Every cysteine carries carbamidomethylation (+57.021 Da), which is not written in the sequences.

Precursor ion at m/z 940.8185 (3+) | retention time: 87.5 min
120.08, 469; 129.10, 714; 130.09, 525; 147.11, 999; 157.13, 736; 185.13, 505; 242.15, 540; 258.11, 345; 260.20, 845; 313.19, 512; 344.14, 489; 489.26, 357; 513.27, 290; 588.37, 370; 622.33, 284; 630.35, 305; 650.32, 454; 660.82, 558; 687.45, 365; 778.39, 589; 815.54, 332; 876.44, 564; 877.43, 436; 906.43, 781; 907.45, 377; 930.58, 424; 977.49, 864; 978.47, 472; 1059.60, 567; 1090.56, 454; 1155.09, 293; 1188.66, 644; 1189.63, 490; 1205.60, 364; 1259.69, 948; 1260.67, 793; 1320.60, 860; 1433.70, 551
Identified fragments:
129.10  y1-H2O
130.09  y1-NH3
147.11  y1
157.13  a2
185.13  b2
242.15  int(LQ)
258.11  int(QE)
260.20  y2
313.19  b3
344.14  int(LDD)
513.27  b5
588.37  y5
630.35  y11++
650.32  b6
660.82  b12++
687.45  y6
778.39  b7
815.54  y7
906.43  b8
930.58  y8
977.49  b9
1059.60  y9
1090.56  b10
1188.66  y10
1205.60  b11
1259.69  y11
1320.60  b12
1433.70  b13
Ranked matches:
- ALQEAHQQALDDLQAEEDKVNTLIK, probability 99%
Modifications: none | Precursor mass error: +1.3 ppm | Matched intensity: 78% | Bond coverage: 20 of 24 | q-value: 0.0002

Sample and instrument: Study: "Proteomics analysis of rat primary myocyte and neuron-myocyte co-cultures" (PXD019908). The sample was obtained from Rattus norvegicus. Experimental condition: material: neonatal cardiomyocyte and sympathetic neuron co-culture cells; treatment: co-culture with sympathetic stellate neurons. Protein digestion was performed with trypsin. MS/MS acquired on Q Exactive.